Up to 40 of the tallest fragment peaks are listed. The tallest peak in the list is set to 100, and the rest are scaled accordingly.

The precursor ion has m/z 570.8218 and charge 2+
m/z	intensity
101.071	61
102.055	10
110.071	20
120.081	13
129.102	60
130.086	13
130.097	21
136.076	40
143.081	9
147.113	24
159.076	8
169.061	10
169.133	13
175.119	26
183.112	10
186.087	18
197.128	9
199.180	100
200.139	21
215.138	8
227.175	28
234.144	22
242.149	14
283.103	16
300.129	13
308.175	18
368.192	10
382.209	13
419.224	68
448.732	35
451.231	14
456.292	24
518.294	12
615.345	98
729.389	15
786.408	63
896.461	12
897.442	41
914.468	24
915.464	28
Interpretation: LLQGNPVGQSK
Probability: 0.99
Modifications: none | Cleavages seen: 8 of 10 | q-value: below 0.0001 | Protein match: LD15904p (pzg, Q9VP57) | Neutral mass: 1139.629 Da | Order taken from the database: G8-Q9
Identified fragments: {"y1": 147.113, "y2": 234.144, "y4": 419.224, "y5": 518.294, "y6": 615.345, "y6^2": 308.175, "y7": 729.389, "y8": 786.408, "y9": 914.468, "b2": 227.175, "y1-18": 129.102, "y1-17": 130.086, "y9-18": 896.461, "y9-17": 897.442, "y9-18^2": 448.732, "a2": 199.180, "int(PV-28)": 169.133, "int(QG)": 186.087, "int(PV)": 197.128, "int(LQ)": 242.149, "int(QGN)": 300.129, "int(GNPV)": 368.192, "int(PVGQ)": 382.209, "immonium Q": 101.071, "y9+i": 915.464}

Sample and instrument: Species of origin: Drosophila melanogaster. The sample was digested using trypsin. The spectra come from Q Exactive, and fragmentation was by HCD.